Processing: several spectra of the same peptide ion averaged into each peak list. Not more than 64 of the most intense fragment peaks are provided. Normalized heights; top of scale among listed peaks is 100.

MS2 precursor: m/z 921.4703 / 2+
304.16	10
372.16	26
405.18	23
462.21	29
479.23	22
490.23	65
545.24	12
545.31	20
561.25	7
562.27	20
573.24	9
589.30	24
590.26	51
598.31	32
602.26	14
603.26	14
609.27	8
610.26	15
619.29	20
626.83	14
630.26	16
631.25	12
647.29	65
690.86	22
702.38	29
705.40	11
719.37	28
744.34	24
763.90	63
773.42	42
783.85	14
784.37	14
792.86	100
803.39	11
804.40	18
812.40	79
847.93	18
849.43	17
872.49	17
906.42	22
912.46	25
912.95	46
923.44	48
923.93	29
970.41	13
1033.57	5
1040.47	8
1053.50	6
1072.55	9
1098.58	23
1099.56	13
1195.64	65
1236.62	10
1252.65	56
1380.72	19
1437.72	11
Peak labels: 812.40 is y14++; 490.23 is y3; 1195.64 is y10; 647.29 is b6; 1252.65 is y11; 590.26 is b5; 912.95 is prec-NH3++; 773.42 is y6; 598.31 is y10++; 462.21 is b4; 702.38 is y5; 719.37 is y13++; 372.16 is WGQ internal; 912.46 is prec-H2O++; 744.34 is b7; 589.30 is y4; 1098.58 is y9; 405.18 is b3; 690.86 is y12++; 619.29 is a6; 562.27 is a5; 1380.72 is y12; 847.93 is y15++; 872.49 is y7; 630.26 is b6-NH3; 626.83 is y11++; 970.41 is b9; 803.39 is y14-H2O++; 1437.72 is y13; 304.16 is y2; 573.24 is b5-NH3
Best hit: FAWGQGPPEVALVWER (confidence 0.99)
Chemical formula: C88H124N22O22
Calculated mass: 1840.9261 Da
Bond coverage: 13 of 15

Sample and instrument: Source organism: Zea mays. Ion dissociation was performed by CID.